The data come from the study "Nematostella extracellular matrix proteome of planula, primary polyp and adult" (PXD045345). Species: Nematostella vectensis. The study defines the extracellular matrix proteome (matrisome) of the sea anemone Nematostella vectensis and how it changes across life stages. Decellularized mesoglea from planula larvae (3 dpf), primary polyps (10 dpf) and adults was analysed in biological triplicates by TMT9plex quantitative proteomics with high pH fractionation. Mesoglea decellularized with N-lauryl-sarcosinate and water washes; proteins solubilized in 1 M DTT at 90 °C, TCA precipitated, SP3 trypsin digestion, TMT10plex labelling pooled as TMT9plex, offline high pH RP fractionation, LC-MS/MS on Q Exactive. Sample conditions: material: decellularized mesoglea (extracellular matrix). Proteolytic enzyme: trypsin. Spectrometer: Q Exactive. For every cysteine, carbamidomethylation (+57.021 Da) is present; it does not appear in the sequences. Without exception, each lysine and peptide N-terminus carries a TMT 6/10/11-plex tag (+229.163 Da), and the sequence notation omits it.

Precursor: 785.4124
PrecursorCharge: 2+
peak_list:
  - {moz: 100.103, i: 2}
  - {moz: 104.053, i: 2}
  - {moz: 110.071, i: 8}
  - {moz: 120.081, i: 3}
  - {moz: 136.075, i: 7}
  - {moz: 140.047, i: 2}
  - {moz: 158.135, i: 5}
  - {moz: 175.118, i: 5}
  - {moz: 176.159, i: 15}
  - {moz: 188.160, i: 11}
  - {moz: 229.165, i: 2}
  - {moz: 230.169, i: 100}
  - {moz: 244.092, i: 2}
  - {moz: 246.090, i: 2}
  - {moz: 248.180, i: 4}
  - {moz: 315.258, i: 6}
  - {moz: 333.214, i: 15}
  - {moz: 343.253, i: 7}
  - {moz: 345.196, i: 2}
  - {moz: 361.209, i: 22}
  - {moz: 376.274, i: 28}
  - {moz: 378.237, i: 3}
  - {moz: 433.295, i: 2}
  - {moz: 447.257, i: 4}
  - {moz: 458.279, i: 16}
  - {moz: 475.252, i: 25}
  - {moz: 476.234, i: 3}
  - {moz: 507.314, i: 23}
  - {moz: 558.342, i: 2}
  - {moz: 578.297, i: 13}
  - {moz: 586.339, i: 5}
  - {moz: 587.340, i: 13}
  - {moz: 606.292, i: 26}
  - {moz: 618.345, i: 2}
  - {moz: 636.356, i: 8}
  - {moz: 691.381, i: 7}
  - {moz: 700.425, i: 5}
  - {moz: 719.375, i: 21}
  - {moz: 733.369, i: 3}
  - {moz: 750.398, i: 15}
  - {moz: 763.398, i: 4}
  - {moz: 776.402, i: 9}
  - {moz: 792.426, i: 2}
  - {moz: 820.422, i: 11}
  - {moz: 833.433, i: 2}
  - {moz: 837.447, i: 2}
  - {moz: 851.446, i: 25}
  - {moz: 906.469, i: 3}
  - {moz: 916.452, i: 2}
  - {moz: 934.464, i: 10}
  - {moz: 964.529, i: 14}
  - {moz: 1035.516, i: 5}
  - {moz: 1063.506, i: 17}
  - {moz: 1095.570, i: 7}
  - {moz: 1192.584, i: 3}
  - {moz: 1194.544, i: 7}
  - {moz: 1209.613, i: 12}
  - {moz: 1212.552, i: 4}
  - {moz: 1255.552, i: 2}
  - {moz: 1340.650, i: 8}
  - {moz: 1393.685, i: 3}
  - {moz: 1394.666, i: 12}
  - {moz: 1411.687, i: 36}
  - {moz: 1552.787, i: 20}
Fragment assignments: Imm-M 104.05; whole tag 230.17; int(NE) 244.09; int(NM) 246.09; a1 333.21; b1 361.21; y1 376.27; a2 447.26; b2 475.25; y2 507.31; a3 578.30; b3 606.29; y3-H2O 618.35; y3 636.36; a4 691.38; b4 719.38; y4-NH3 733.37; y4 750.40; precursor-H2O 2+ 776.40; a5 792.43; b5 820.42; y5-H2O 833.43; y5 851.45; a6 906.47; b6-H2O 916.45; b6 934.46; y6 964.53; a7 1035.52; b7 1063.51; y7 1095.57; y8-NH3 1192.58; b8 1194.54; y8 1209.61
Candidate: MNMLTNEMK
Estimated confidence: very high
Close rivals: none
Modifications: only the fixed ones; Elemental formula: C60[13C]8H118N14[15N]2O19S3; Theoretical neutral mass: 1568.8130 Da; Backbone bonds with an ion: 8 of 8; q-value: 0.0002; Organism: Nematostella vectensis; Precursor neutral mass: 1568.810 Da